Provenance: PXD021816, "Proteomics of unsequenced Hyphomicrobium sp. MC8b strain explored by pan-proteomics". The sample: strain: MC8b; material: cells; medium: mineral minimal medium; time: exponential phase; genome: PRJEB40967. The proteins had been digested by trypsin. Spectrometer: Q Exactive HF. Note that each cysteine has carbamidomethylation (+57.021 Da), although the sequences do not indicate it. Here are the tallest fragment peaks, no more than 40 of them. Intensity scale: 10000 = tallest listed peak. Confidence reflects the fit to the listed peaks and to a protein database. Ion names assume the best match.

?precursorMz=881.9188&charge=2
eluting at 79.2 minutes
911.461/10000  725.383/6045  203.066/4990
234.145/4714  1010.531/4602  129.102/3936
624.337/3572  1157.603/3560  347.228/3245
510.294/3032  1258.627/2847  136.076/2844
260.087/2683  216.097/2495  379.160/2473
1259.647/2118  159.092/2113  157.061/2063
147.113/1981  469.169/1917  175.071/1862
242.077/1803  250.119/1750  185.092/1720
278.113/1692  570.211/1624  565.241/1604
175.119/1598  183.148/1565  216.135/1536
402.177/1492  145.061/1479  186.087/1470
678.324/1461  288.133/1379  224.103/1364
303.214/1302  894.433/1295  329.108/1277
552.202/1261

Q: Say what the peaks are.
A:
  147.11 y1 +K
  234.15 y2 +S
  347.23 y3 +L
  510.29 y4 +Y
  624.34 y5 +N
  725.38 y6 +T
  911.46 y7 +W
  1010.53 y8 +V
  1157.60 y9 +F
  203.07 b2 +SD
  260.09 b3 +G
  129.10 y1-H2O
  216.14 y2-H2O
  894.43 y7-NH3
  242.08 b3-H2O
  329.11 b4-H2O
  175.07 a2
  145.06 internal GS
  216.10 internal TN
  250.12 internal NY-CO
  278.11 internal NY
  288.13 internal WT
  379.16 internal TNY
  402.18 internal WTN
  565.24 internal WTNY
  136.08 imm Y
  159.09 imm W

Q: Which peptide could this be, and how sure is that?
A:
#1 SDGSGTTFVWTNYLSK | 0.99

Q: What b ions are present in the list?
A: b2 and b3.

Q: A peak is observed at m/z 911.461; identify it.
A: m/z 911.461 = y7; the last 7 residues (WTNYLSK), charge 1+.